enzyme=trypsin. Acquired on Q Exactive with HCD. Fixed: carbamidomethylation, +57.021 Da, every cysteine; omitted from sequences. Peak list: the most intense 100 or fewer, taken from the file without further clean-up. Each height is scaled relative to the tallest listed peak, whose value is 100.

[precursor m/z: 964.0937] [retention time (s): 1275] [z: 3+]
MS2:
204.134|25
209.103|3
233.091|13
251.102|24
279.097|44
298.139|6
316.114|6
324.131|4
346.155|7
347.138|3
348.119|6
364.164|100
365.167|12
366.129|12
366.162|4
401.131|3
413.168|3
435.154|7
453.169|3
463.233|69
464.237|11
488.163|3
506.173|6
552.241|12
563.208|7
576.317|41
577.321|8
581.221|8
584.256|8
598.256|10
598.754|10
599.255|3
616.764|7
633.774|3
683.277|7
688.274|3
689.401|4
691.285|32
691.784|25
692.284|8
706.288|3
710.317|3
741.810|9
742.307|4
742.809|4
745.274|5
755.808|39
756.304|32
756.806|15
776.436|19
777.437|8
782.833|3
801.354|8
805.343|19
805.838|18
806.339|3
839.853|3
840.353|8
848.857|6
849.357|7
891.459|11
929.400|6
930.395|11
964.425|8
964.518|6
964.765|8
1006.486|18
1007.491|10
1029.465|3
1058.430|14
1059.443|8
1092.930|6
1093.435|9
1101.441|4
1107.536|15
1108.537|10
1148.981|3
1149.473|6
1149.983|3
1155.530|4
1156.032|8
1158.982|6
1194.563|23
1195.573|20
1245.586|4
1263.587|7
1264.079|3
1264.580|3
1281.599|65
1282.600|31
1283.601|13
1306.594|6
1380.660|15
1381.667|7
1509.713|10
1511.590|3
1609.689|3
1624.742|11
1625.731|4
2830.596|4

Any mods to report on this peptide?
The answer is no.

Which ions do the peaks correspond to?
204.134	y2
364.164	y3
463.233	y4
576.317	y5
689.401	y6
776.436	y7
891.459	y8
1006.486	y9
1107.536	y10
1194.563	y11
1281.599	y12
1380.660	y13
1509.713	y14
1624.742	y15
1155.530	y21²⁺
1306.594	y24²⁺
279.097	b2
366.129	b3
581.221	b5
929.400	b8
598.256	b10²⁺
633.774	b11²⁺
691.285	b12²⁺
755.808	b13²⁺
1609.689	b14
805.343	b14²⁺
848.857	b15²⁺
1101.441	b20²⁺
346.155	y3-H2O
347.138	y3-NH3
1263.587	y12-H2O
348.119	b3-H2O
435.154	b4-H2O
563.208	b5-H2O
839.853	b15-H2O²⁺
1092.930	b20-NH3²⁺
1148.981	b21-H2O²⁺
1149.473	b21-NH3²⁺
251.102	a2
209.103	int. HA
316.114	int. ADE
324.131	int. HAD
365.167	y3 isotope
464.237	y4 isotope
577.321	y5 isotope
598.754	b10²⁺ isotope
599.255	b10²⁺ 2nd isotope
691.784	b12²⁺ isotope
692.284	b12²⁺ 2nd isotope
756.304	b13²⁺ isotope
756.806	b13²⁺ 2nd isotope
777.437	y7 isotope
805.838	b14²⁺ isotope
806.339	b14²⁺ 2nd isotope
849.357	b15²⁺ isotope
1007.491	y9 isotope
1093.435	b20-NH3²⁺ isotope
1108.537	y10 isotope
1149.983	b21-NH3²⁺ isotope
1156.032	y21²⁺ isotope
1195.573	y11 isotope
1264.580	y12-H2O isotope
1282.600	y12 isotope
1283.601	y12 2nd isotope
1381.667	y13 isotope
1625.731	y15 isotope

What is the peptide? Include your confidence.
1. YDSSQGKYEHADEVSSTDDSIIVCGK 99%

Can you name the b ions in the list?
b2, b3, b5, b8, b10, b11, b12, b13, b14, b15 and b20.

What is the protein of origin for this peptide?
Glyceraldehyde-3-phosphate dehydrogenase (gap, C7GDN3), residues 47 to 72.